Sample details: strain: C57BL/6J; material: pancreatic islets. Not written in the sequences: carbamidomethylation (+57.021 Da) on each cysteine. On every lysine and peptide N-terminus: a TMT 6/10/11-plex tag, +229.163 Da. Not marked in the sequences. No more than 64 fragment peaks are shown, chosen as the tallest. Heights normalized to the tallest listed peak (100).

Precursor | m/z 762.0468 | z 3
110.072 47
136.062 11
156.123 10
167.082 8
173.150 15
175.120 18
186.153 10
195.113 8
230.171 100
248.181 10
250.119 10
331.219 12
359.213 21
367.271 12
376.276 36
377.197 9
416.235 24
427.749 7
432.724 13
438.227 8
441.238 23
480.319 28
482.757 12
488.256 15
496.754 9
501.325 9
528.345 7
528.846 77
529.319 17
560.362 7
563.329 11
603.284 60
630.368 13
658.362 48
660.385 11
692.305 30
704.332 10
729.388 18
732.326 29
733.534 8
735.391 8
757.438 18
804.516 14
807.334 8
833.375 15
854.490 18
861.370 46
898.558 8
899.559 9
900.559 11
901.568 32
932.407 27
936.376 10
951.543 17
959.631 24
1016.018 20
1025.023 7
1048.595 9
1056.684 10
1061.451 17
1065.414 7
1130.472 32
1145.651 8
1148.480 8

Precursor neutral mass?
The expression (m/z − 1.00728) × 3 evaluates to 2283.119 Da.

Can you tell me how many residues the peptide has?
13 residues.

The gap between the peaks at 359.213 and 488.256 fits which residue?
The residue matching the gap of 129.043 is glutamate (E), residue mass 129.043.

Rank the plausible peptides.
EEDEEAES(ph)PPEKK
Confidence in the match: 99%

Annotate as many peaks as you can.
* 376.276 = y1
* 733.534 = y2
* 367.271 = y2++
* 959.631 = y4
* 480.319 = y4++
* 1056.684 = y5
* 528.846 = y5++
* 359.213 = b1
* 488.256 = b2
* 603.284 = b3
* 732.326 = b4
* 861.370 = b5
* 932.407 = b6
* 1061.451 = b7
* 1130.472 = b8-H3PO4
* 331.219 = a1
* 704.332 = a4
* 833.375 = a5
* 729.388 = parent-H3PO4+++
* 230.171 = cleaved tag